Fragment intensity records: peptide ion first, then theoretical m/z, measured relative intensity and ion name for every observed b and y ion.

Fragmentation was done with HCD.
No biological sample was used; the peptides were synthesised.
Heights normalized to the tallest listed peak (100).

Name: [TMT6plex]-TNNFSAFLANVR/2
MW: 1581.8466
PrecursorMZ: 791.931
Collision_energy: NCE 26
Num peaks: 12
175.12 100 y1
274.19 13 y2
331.22 60 b1
388.23 7 y3
445.26 28 b2
459.27 18 y4
559.30 48 b3
572.35 13 y5
706.37 36 b4
719.42 18 y6
790.46 19 y7
793.40 32 b5

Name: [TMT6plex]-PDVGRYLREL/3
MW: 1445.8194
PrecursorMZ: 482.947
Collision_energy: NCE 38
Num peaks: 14
132.10 5 y1
377.72 10 b5^2
417.25 9 y3
425.25 2 y6^2
442.25 100 b2
453.76 1 y7^2
459.26 5 b6^2
503.30 72 y8^2
515.80 7 b7^2
530.33 9 y4
541.32 6 b3
560.81 1 y9^2
598.34 5 b4
693.39 12 y5

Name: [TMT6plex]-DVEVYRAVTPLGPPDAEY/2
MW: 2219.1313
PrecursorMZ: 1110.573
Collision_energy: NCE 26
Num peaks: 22
345.20 41 b1
444.27 27 b2
573.31 34 b3
594.24 7 y5
631.85 5 b9^2
672.38 23 b4
691.29 100 y6
736.92 10 b11^2
748.31 52 y7
765.43 12 b12^2
813.96 10 b13^2
835.44 10 b5
861.40 4 y8
920.00 42 b15^2
958.45 67 y9
991.54 8 b6
1020.04 15 b17^2
1059.50 23 y10
1161.65 23 b8
1262.69 34 b9
1472.83 5 b11
1529.85 7 b12